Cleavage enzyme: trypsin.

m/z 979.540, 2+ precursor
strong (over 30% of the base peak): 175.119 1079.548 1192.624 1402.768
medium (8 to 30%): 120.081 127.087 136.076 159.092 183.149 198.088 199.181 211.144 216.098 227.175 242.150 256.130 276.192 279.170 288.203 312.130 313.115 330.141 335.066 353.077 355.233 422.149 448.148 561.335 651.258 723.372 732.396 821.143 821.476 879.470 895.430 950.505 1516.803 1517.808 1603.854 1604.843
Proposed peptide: LLQSNPILEAFGNATTIR
Chance of being right: 99%
Modified residues: none | Formula: C87H144N24O27 | Bonds covered: 12 of 17 | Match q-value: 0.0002 | Protein: MYO1C protein (PTSG_04553, F2U7R9) | Neutral mass: 1957.065 Da | Order not fixed by the main ion series: P6-I7, G12-N13, A14-T16
Peaks accounted for: y1 = 175.12; y2 = 288.20; y5 = 561.34; y7 = 732.40; y8 = 879.47; y9 = 950.51; y10 = 1079.55; y11 = 1192.62; y13 = 1402.77; y14 = 1516.80; y15 = 1603.85; b2 = 227.18; b3 = 355.23; a2 = 199.18; internal PI-CO = 183.15; internal QS-H2O = 198.09; internal PI = 211.14; internal QS = 216.10; internal LQ = 242.15; internal QSN-H2O = 312.13; internal QSN = 330.14; F immonium = 120.08; y14 isotope = 1517.81